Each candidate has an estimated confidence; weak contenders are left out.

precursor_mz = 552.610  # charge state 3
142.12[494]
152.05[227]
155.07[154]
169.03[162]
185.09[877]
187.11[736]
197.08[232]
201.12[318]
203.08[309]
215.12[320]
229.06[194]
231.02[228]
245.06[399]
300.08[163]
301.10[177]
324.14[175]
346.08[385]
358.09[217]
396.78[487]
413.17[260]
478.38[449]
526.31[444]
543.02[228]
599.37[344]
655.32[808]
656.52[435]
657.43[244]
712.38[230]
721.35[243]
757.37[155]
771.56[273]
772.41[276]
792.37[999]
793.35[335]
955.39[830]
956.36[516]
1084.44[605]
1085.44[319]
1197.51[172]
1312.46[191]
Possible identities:
1. LTEDLEYHELLDR[+10.0083] [99%]
Elemental formula: C66[13C]6H112N14[15N]4O26 | Calculated mass: 1654.8078 Da | Explained intensity: 67% | Bonds covered: 11 of 12 | Source protein: Oxysterol-binding protein 1 (OSBP, P22059) | Position in protein: 450-462 | Taxon: Homo sapiens | Precursor neutral mass: 1654.808 Da
Peak labels:
142.12[494] [unknown]
152.05[227] [unknown]
155.07[154] [unknown]
169.03[162] [unknown]
185.09[877] [y1]
187.11[736] [a2]
197.08[232] [b2-H2O]
201.12[318] [unknown]
203.08[309] [unknown]
215.12[320] [b2]
229.06[194] [unknown]
231.02[228] [unknown]
245.06[399] [unknown]
300.08[163] [y2]
301.10[177] [unknown]
324.14[175] [unknown]
346.08[385] [unknown]
358.09[217] [unknown]
396.78[487] [y6++]
413.17[260] [y3]
478.38[449] [y7++]
526.31[444] [y4]
543.02[228] [y8++]
599.37[344] [y9++]
655.32[808] [y5]
656.52[435] [unknown]
657.43[244] [unknown]
712.38[230] [y11-H2O++]
721.35[243] [y11++]
757.37[155] [unknown]
771.56[273] [unknown]
772.41[276] [unknown]
792.37[999] [y6]
793.35[335] [y6 isotope]
955.39[830] [y7]
956.36[516] [y7 isotope]
1084.44[605] [y8]
1085.44[319] [y8 isotope]
1197.51[172] [y9]
1312.46[191] [y10]

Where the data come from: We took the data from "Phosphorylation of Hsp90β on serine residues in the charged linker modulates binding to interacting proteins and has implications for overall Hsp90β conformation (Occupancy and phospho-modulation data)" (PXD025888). The sample originates from Homo sapiens. Source instrument: Orbitrap Fusion. Low-resolution MS/MS; allow 0.5 m/z on fragment masses.